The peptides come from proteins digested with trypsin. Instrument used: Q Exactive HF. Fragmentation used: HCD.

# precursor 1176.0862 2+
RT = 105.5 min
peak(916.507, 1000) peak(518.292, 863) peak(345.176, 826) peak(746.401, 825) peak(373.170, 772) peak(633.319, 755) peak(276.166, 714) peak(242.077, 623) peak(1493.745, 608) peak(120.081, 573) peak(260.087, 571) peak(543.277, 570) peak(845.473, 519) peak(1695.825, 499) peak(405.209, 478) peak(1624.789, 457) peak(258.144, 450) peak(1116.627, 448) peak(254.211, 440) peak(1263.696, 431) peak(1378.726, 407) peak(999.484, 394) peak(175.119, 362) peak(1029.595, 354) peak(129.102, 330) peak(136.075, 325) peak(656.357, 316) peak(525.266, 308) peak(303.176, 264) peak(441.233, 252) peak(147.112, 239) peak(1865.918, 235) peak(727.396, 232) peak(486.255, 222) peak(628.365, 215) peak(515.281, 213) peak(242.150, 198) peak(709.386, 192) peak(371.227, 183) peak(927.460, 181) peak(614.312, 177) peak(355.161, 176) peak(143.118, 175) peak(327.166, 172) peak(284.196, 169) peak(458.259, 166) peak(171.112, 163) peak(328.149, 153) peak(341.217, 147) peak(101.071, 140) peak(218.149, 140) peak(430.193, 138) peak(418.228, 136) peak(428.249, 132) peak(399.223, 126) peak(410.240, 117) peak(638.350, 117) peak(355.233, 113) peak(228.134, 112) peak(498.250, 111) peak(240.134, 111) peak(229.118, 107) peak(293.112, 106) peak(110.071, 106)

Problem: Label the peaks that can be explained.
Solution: Imm-F 120.081 | internal GI-CO 143.118 | internal GI 171.112 | y1 175.119 | internal LD 229.118 | internal SGI-H2O 240.134 | b3-H2O 242.077 | internal GLA 242.150 | internal SGI 258.144 | b3 260.087 | y2 276.166 | internal GIL 284.196 | internal GILG 341.217 | a4 345.176 | b4-H2O 355.161 | internal LGLA 355.233 | internal SGIL 371.227 | b4 373.170 | internal AVLD 399.223 | y3 405.209 | a5 458.259 | b5 486.255 | a6 515.281 | y4 518.292 | b6-H2O 525.266 | b6 543.277 | a7 628.365 | y5 633.319 | b7-H2O 638.350 | b7 656.357 | b8-H2O 709.386 | b8 727.396 | y6 746.401 | y7 845.473 | y8 916.507 | y9 1029.595 | y10 1116.627 | y11 1263.696 | y12 1378.726 | y13 1493.745 | y14 1624.789 | y15 1695.825 | y17 1865.918

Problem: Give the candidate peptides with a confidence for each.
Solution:
* DSGILGLAMDDFSIAVLDIETR 0.99

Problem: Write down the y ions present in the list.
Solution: y1, y2, y3, y4, y5, y6, y7, y8, y9, y10, y11, y12, y13, y14, y15 and y17.

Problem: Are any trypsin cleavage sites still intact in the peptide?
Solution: Missed cleavages: none.

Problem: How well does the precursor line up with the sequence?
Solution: The calculated m/z equals 1176.0936; accordingly, the error equals -6.3 ppm.

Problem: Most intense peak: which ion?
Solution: m/z: 916.507 | Ion: y8 | Description: the last 8 residues (AVLDIETR), charge 1+